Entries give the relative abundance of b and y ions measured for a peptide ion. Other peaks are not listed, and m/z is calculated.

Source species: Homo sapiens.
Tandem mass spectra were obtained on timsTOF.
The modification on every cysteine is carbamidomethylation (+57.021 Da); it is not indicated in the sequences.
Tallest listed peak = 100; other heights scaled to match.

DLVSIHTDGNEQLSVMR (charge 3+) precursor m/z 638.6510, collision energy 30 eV
306.159; I=45 y2,
328.187; I=25 b3,
492.260; I=100 y4,
591.275; I=29 b11^2,
605.344; I=57 y5,
665.362; I=20 b6,
693.825; I=18 y12^2,
711.847; I=39 b13^2,
733.403; I=30 y6,
793.883; I=38 y14^2,
843.417; I=45 y15^2,
862.445; I=23 y7,
881.436; I=28 b8,
1033.510; I=26 y9,
1052.501; I=19 b10,
1148.536; I=4 y10,
1181.543; I=23 b11

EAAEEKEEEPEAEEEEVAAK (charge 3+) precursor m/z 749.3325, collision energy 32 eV
201.087; I=24 b2,
289.187; I=33 y3,
388.255; I=27 y4,
401.167; I=11 b4,
488.235; I=30 y9^2,
517.298; I=36 y5,
523.220; I=46 b9^2,
530.209; I=25 b5,
571.746; I=40 b10^2,
601.283; I=100 y11^2,
636.267; I=37 b11^2,
646.341; I=26 y6,
658.304; I=23 b6,
665.804; I=30 y12^2,
671.786; I=15 b12^2,
736.307; I=26 b13^2,
775.383; I=19 y7,
787.347; I=48 b7,
794.847; I=30 y14^2,
800.828; I=20 b14^2,
858.894; I=27 y15^2,
904.426; I=29 y8,
916.389; I=23 b8,
923.415; I=23 y16^2,
929.871; I=31 b16^2,
975.463; I=34 y9,
979.405; I=36 b17^2,
987.937; I=28 y17^2,
1014.924; I=42 b18^2,
1023.455; I=51 y18^2,
1045.432; I=20 b9,
1104.505; I=29 y10,
1201.558; I=7 y11,
1271.527; I=36 b11

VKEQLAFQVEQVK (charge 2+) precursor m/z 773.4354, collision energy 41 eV
357.213; I=100 b3,
374.240; I=51 y3,
485.272; I=33 b4,
503.282; I=50 y4,
598.356; I=60 b5,
669.393; I=40 b6,
730.409; I=34 y6,
816.461; I=88 b7,
877.478; I=35 y7,
944.520; I=65 b8,
948.515; I=65 y8,
1061.599; I=36 y9,
1172.631; I=28 b10,
1189.658; I=42 y10,
1300.690; I=40 b11

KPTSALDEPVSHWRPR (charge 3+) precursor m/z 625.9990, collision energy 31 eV
226.155; I=43 b2,
414.235; I=28 b4,
419.725; I=24 y6^2,
517.786; I=52 y8^2,
563.293; I=39 b11^2,
598.356; I=42 b6,
614.352; I=30 y4,
631.822; I=37 b12^2,
639.821; I=39 y10^2,
713.383; I=37 b7,
731.881; I=34 y12^2,
751.411; I=26 y5,
775.397; I=100 y13^2,
802.913; I=37 b14^2,
825.921; I=46 y14^2,
842.425; I=25 b8,
874.447; I=40 y15^2,
1125.579; I=22 b11

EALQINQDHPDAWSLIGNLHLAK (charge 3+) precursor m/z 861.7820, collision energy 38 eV
433.266; I=100 y8^2,
442.230; I=63 b4,
555.314; I=46 b5,
695.420; I=66 y6,
752.441; I=98 y7,
767.922; I=90 y14^2,
836.452; I=61 y15^2,
865.525; I=61 y8,
978.609; I=50 y9,
1015.016; I=66 y18^2,
1049.501; I=29 b9,
1065.641; I=30 y10,
1071.558; I=59 y19^2,
1127.056; I=69 b20^2,
1135.587; I=65 y20^2,
1192.130; I=57 y21^2,
1227.648; I=31 y22^2,
1251.721; I=41 y11

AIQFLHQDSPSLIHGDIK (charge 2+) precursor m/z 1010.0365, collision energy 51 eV
260.197; I=46 y2,
313.187; I=44 b3,
432.245; I=37 y4,
460.255; I=34 b4,
569.304; I=32 y5,
573.340; I=54 b5,
682.388; I=36 y6,
710.398; I=47 b6,
795.472; I=44 y7,
838.457; I=100 b7,
953.484; I=28 b8,
1040.516; I=47 b9,
1181.616; I=16 y11

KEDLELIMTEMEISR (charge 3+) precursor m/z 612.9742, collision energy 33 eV
262.151; I=14 y2,
308.153; I=47 b5^2,
373.172; I=29 b3,
375.235; I=27 y3,
433.208; I=25 y7^2,
486.256; I=18 b4,
504.278; I=28 y4,
615.298; I=100 b5,
635.318; I=44 y5,
728.383; I=63 b6,
764.361; I=17 y6,
841.467; I=27 b7,
865.408; I=54 y7,
972.507; I=7 b8,
996.449; I=10 y8,
1073.555; I=24 b9,
1109.533; I=17 y9,
1202.597; I=3 b10

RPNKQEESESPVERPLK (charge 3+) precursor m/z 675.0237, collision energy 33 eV
312.682; I=70 b5^2,
357.250; I=38 y3,
419.761; I=86 y7^2,
496.299; I=50 b4,
513.351; I=44 y4,
549.762; I=100 b9^2,
624.358; I=83 b5,
641.805; I=89 b11^2,
642.393; I=58 y5,
691.339; I=27 b12^2,
741.462; I=46 y6,
753.400; I=35 b6,
833.911; I=54 b14^2,
838.515; I=40 y7,
882.443; I=8 b7,
925.547; I=23 y8,
969.475; I=32 b8,
1098.517; I=36 b9,
1141.621; I=31 y10,
1185.549; I=44 b10,
1399.706; I=44 y12

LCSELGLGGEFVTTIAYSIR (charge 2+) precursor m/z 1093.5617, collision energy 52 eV
490.197; I=77 b4,
603.281; I=100 b5,
609.336; I=73 y5,
722.420; I=100 y6,
773.386; I=77 b7,
823.467; I=15 y7,
887.429; I=23 b9,
924.515; I=81 y8,
1023.583; I=68 y9,
1170.652; I=32 y10,
1262.609; I=67 b12,
1413.737; I=14 y13

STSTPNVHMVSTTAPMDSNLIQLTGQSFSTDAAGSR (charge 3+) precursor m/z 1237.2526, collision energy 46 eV
390.210; I=39 y4,
461.247; I=25 y5,
576.274; I=91 y6,
677.321; I=100 y7,
699.336; I=48 y14^2,
756.362; I=30 b15^2,
763.366; I=51 y15^2,
764.353; I=36 y8,
955.430; I=31 b9,
976.987; I=55 y19^2,
998.454; I=34 y10,
1054.499; I=33 b10,
1126.512; I=29 y11,
1148.547; I=77 y22^2,
1157.046; I=45 b22^2,
1183.534; I=49 y12,
1213.588; I=6 b23^2,
1264.112; I=50 b24^2,
1397.666; I=51 y14,
1511.716; I=33 b15

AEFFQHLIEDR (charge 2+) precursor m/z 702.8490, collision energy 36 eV
201.087; I=15 b2,
290.146; I=22 y2,
348.155; I=26 b3,
419.188; I=33 y3,
495.224; I=6 b4,
532.273; I=12 y4,
623.282; I=16 b5,
645.357; I=100 y5,
760.341; I=13 b6,
782.416; I=28 y6,
873.425; I=10 b7,
910.474; I=16 y7,
986.509; I=24 b8,
1057.542; I=6 y8,
1204.611; I=18 y9

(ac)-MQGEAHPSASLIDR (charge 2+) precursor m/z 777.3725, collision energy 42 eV
302.117; I=26 b2,
359.138; I=65 b3,
403.230; I=34 y3,
488.181; I=52 b4,
516.314; I=35 y4,
559.218; I=31 b5,
603.346; I=15 y5,
674.383; I=22 y6,
696.277; I=100 b6,
761.415; I=29 y7,
858.468; I=60 y8,
995.527; I=13 y9,
1066.564; I=35 y10,
1151.515; I=8 b11